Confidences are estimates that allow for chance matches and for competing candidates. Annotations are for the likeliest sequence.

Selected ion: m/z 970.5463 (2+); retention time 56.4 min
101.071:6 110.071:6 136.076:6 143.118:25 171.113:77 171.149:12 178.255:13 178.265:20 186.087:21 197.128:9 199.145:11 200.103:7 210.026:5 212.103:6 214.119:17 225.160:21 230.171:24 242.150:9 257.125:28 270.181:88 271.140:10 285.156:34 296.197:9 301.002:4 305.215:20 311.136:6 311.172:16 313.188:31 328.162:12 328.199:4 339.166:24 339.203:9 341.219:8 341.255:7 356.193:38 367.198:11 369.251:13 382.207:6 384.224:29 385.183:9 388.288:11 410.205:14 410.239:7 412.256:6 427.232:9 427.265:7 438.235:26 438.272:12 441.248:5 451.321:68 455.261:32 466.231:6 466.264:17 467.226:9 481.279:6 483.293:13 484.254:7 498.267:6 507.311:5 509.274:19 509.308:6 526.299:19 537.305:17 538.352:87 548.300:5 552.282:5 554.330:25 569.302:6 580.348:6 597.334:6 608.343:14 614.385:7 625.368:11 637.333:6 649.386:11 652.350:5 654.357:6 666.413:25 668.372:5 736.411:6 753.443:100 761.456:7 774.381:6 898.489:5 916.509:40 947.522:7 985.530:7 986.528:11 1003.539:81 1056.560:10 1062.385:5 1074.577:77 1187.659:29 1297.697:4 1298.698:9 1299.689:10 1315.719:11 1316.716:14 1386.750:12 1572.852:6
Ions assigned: 101.071 is Q immonium, 136.076 is Y immonium, 143.118 is a(2), 171.113 is b(2), 171.149 is VV-28 internal, 186.087 is NA internal, 199.145 is VV internal, 200.103 is AQ internal, 214.119 is VN internal, 242.150 is QL internal, 257.125 is NAA internal, 270.181 is b(3), 271.140 is AAQ internal, 285.156 is VNA internal, 305.215 is tag ion, 313.188 is VVN internal, 341.255 is a(4), 356.193 is VNAA internal, 369.251 is b(4), 384.224 is VVNA internal, 385.183 is NAAQ internal, 412.256 is VVVN internal, 451.321 is y(1), 466.264 is b(5)-17, 483.293 is b(5), 537.305 is b(6)-17, 538.352 is y(2), 554.330 is b(6), 608.343 is b(7)-17, 625.368 is b(7), 649.386 is y(3)-17, 666.413 is y(3), 753.443 is y(4), 898.489 is y(5)-18, 916.509 is y(5), 985.530 is y(6)-18, 1003.539 is y(6), 1056.560 is y(7)-18, 1074.577 is y(7), 1297.697 is y(9)-18, 1298.698 is y(9)-17, 1315.719 is y(9), 1316.716 is y(9)+i, 1386.750 is y(10)
Suggested sequence: AVVVNAAQLASYSQSK[TMTpro]
Chance of being right: 99%
Mass error: +4.2 ppm
Share of listed intensity explained: 67%
Protein's organism: Mus musculus
Order taken from the database: A1-V2, Q8-L9

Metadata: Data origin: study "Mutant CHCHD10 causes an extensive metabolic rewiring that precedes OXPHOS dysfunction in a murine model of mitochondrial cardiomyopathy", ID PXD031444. Material from Mus musculus was analysed. Recorded for this sample: material: heart. The enzyme used for digestion was trypsin. Acquired on Orbitrap Fusion Lumos with HCD.